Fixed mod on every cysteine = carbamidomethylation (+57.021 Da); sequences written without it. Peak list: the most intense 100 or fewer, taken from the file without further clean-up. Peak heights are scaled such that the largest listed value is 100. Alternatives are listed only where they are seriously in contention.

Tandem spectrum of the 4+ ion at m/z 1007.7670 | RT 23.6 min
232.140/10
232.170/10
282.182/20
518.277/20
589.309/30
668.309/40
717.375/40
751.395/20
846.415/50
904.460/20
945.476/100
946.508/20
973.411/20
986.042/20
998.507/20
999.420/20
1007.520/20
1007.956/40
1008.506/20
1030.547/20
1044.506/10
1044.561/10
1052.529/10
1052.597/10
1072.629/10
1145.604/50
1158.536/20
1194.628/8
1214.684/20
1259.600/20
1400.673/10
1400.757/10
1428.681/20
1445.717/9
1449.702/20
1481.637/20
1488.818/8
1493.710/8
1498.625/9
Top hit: LMLTQFTKPQSETIKNPEVNSPVGENTVVEQAQNTR
Probability correct: 0.60
Observed mass: 4027.039 Da
Fragment assignments: 518.28 -> y4, 589.31 -> y5, 717.38 -> y6, 846.42 -> y7, 945.48 -> y8, 946.51 -> b8-17, 1044.56 -> y9, 1145.60 -> y10, 1428.68 -> y13-17, 1445.72 -> y13

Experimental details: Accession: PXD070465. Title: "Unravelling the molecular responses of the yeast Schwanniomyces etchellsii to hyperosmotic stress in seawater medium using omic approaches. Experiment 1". Sample conditions: organism: Schwanniomyces etchellsii; strain: CECT 11406; material: yeast cells. Enzyme: trypsin. MS used: TripleTOF 6600+.